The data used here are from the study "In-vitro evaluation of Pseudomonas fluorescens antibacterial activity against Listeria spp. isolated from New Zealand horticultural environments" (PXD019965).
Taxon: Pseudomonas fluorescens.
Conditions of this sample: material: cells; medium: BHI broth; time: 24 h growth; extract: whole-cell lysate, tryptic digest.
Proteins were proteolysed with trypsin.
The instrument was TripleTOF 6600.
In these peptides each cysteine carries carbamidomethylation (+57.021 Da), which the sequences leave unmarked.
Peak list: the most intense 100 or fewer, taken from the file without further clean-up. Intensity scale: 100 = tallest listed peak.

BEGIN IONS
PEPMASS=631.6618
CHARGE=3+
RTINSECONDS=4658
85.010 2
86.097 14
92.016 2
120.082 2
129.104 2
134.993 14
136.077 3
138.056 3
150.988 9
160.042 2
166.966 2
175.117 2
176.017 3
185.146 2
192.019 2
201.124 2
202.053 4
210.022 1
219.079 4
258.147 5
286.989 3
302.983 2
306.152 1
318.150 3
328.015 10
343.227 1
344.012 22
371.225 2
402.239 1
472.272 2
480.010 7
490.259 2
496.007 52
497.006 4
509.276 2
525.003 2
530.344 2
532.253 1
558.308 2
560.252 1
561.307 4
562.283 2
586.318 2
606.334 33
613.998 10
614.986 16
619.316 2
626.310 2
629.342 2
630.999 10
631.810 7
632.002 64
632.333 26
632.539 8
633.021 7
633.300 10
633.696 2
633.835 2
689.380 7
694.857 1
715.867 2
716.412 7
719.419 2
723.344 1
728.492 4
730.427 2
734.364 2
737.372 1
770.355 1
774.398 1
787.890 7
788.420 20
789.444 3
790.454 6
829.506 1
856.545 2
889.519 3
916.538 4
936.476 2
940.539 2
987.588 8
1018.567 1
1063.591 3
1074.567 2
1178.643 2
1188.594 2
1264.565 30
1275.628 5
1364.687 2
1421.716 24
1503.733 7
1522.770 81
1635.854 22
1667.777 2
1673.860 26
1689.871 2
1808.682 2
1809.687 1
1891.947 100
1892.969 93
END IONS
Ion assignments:
175.117,y1 +R
561.307,y5
689.380,y6 +Q
916.538,y8 +KV
1063.591,y9 +F
1178.643,y10 +D
1364.687,y12 +GE
1421.716,y13 +G
1522.770,y14 +T
1635.854,y15 +I
258.147,b3 +SGL
371.225,b4 +I
472.272,b5 +T
586.318,b7 +GG
86.097,L/I immonium
120.082,F immonium
Hits:
- SGLITGGEDFKVQAAMLR (65%)
- SGIITGGEDFKVQAAMLR (25%)
I/L variants: identical fragment masses.